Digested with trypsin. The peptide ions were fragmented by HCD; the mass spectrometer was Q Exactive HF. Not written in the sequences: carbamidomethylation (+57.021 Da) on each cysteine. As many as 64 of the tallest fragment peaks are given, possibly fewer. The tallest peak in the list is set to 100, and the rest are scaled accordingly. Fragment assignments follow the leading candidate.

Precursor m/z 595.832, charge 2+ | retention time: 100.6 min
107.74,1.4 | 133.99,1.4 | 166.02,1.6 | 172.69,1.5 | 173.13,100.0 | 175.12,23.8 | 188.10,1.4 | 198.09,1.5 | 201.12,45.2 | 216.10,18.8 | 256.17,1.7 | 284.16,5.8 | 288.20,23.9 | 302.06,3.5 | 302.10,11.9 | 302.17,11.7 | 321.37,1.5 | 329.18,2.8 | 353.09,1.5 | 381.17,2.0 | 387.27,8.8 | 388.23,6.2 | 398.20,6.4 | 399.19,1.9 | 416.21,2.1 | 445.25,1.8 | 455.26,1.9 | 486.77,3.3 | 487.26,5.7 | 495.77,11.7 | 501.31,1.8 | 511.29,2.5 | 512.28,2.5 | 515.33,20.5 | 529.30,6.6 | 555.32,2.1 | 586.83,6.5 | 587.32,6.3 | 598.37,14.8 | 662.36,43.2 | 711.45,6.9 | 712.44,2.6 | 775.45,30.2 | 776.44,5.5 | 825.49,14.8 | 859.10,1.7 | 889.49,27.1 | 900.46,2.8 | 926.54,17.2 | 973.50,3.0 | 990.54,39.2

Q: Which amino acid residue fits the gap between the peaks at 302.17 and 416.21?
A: It works out to 114.04, which fits asparagine (N) (residue mass 114.04).

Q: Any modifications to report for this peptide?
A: Yes, namely oxidation on M6.

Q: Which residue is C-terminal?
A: Arginine (R)

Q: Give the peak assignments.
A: a(2) (173.13) | b(2) (201.12) | y(5) (662.36) | y(8) (990.54) | y(6) (775.45) | y(7) (889.49) | y(2) (288.20) | y(1) (175.12) | y(4) (515.33) | int(TN) (216.10) | y(8)-CH4SO (926.54) | y(5)-CH4SO (598.37) | y(7)-CH4SO (825.49) | b(3) (302.17) | y(3) (387.27) | y(6)-CH4SO (711.45) | b(5) (529.30) | precursor-H2O(2+) (586.83) | b(4)-H2O (398.20) | precursor-NH3(2+) (587.32) | y(6)(2+) (388.23) | b(3)-H2O (284.16) | y(8)-NH3(2+) (487.26) | y(8)-H2O(2+) (486.77) | int(LTN) (329.18) | b(5)-NH3 (512.28) | b(5)-H2O (511.29) | b(4) (416.21) | b(4)-NH3 (399.19) | y(7)(2+) (445.25) | int(TN-H2O) (198.09) | int(TN-CO) (188.10)

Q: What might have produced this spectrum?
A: SLTNLM[Oxidation]QVLR
Match confidence: 99%
Alternatives: n/a

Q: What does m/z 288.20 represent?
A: m/z 288.20 is due to y(2), that is, the last 2 residues (LR), charge 1+.

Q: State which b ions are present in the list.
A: b2, b3, b4 and b5.